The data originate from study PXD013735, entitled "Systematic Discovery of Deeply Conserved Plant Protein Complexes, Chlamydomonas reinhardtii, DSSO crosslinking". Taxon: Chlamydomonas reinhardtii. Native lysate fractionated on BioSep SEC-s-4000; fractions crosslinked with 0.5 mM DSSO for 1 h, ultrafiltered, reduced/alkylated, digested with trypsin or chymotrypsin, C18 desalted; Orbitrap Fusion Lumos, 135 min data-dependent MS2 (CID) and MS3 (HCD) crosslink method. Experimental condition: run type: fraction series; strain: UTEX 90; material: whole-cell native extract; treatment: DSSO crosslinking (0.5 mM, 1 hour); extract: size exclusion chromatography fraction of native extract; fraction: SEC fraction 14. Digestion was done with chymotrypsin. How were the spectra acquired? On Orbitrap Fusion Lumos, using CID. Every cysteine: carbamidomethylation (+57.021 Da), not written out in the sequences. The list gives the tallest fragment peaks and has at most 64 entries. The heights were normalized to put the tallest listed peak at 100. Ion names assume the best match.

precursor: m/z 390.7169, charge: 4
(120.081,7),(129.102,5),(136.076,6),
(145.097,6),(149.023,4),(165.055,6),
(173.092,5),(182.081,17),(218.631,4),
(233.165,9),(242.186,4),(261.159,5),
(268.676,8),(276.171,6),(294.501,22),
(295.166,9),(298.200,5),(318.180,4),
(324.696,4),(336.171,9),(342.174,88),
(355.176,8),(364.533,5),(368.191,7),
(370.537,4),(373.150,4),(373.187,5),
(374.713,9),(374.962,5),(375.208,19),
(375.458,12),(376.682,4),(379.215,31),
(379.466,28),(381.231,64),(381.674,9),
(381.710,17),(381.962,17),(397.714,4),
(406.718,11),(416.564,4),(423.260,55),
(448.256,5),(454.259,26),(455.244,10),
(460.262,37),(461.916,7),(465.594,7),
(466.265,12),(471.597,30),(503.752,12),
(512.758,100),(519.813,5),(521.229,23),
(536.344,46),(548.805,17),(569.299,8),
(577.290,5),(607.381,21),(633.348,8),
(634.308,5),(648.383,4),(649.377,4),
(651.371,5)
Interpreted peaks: {"512.758": "b9²⁺", "342.174": "b9³⁺", "423.260": "y3", "536.344": "y4", "460.262": "b12³⁺", "471.597": "y12³⁺", "548.805": "y9²⁺", "182.081": "y1", "503.752": "b9-H2O²⁺", "406.718": "b7²⁺", "455.244": "b8²⁺", "374.713": "y6²⁺", "295.166": "y2", "633.348": "b11²⁺", "268.676": "y4²⁺", "569.299": "b10²⁺", "120.081": "Imm-F", "136.076": "Imm-Y", "276.171": "b2", "651.371": "y5", "242.186": "internal IK", "397.714": "b7-H2O²⁺"}
Candidate peptides:
1. FKTSGKYPDIKLY (confidence 99%)
PTMs: none; Theoretical neutral mass: 1558.8395 Da; Precursor error: -0.7 ppm; Share of listed intensity explained: 52%; Cleavages seen: 9 of 12; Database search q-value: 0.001; Protein match: Uncharacterized protein (CHLRE_01g028850v5, A8HQC6)